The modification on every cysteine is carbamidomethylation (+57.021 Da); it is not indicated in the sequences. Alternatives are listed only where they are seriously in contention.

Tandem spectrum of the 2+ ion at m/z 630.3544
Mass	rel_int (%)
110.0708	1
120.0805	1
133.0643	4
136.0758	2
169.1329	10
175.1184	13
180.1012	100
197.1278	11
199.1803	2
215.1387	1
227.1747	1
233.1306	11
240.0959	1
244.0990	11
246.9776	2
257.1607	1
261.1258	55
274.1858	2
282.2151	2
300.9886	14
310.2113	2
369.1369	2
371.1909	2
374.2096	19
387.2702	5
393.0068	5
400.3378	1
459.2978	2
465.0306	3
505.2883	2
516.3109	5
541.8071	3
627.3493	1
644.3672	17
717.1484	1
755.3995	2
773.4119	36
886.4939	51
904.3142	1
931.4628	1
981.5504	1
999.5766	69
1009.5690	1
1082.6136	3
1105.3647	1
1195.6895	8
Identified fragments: y1 at 175.1184, b2-CH4SO at 197.1278, IL-CO internal at 199.1803, IL internal at 227.1747, a2 at 233.1306, y2-NH3 at 257.1607, b2 at 261.1258, y2 at 274.1858, b3-CH4SO at 310.2113, LEQ internal at 371.1909, b3 at 374.2096, y3 at 387.2702, y4 at 516.3109, y5-NH3 at 627.3493, y5 at 644.3672, y6-H2O at 755.3995, y6 at 773.4119, y7 at 886.4939, y8 at 999.5766, y9-CH4SO at 1082.6136
Matches:
1) IM(ox)ILEQELVR, 99%
PTMs: oxidation on M2 | Elemental formula: C55H98N14O17S | Calculated monoisotopic mass: 1258.6955 Da | Precursor mass error: -1.0 ppm | Share of listed intensity explained: 63% | Cleavages seen: 8 of 9 | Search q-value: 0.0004 | Protein match: Lipid-binding protein (DASC09_013650, A0AAV5QI27) | Residues: 166-175 | Residues whose order the peaks leave open: I1-M2

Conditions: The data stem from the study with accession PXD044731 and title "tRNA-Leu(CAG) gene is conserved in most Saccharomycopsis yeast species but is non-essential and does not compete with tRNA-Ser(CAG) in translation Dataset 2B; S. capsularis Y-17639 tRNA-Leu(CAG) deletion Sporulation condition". Sample from Saccharomycopsis capsularis. The protein sample was treated with trypsin for digestion. Instrument: Q Exactive. Note that fragments of known charge are reported as if singly charged.